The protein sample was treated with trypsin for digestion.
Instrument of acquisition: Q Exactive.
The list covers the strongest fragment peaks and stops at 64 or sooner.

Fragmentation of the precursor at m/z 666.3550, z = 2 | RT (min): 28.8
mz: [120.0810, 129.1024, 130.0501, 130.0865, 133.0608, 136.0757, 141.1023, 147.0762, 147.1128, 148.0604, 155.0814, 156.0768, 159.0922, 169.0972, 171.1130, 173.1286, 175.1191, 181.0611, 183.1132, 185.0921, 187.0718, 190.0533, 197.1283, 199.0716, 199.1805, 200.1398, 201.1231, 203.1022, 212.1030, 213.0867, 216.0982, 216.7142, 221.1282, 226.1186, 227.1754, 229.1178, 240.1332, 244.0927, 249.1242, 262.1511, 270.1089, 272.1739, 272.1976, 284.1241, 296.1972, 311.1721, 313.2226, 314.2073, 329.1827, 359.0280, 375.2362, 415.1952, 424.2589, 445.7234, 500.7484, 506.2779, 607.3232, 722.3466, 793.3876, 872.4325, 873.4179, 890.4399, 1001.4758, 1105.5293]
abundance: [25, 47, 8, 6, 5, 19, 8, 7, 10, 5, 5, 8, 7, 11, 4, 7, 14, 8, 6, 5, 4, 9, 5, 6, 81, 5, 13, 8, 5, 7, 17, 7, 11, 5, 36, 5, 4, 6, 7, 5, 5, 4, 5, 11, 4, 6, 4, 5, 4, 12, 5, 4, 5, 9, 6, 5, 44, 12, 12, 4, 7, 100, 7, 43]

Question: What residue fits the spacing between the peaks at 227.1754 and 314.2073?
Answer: They sit 87.0319 apart, and that matches serine (S) (residue mass 87.0320).

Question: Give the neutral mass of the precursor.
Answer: In daltons, 1330.695, from (m/z − 1.00728) × 2.

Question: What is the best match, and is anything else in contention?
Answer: IISQPADTMLSR, high

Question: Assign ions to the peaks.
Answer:
141.10 → int(PA-CO)
169.10 → int(PA)
173.13 → int(IS-CO)
175.12 → y1
183.11 → int(IS-H2O)
187.07 → int(AD)
199.18 → a2
201.12 → int(IS)
216.10 → int(SQ)
226.12 → int(QP)
227.18 → b2
262.15 → y2
284.12 → int(PAD)
296.20 → b3-H2O
311.17 → int(ISQ-H2O)
314.21 → b3
329.18 → int(ISQ)
375.24 → y3
424.26 → b4-H2O
445.72 → y8²⁺
500.75 → y9-H2O²⁺
506.28 → y4
607.32 → y5
722.35 → y6
793.39 → y7
872.43 → y8-H2O
873.42 → y8-NH3
890.44 → y8
1001.48 → y9-NH3
1105.53 → y10

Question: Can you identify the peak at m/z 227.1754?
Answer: At m/z 227.1754: b2, corresponding to the first 2 residues (II), charge 1+.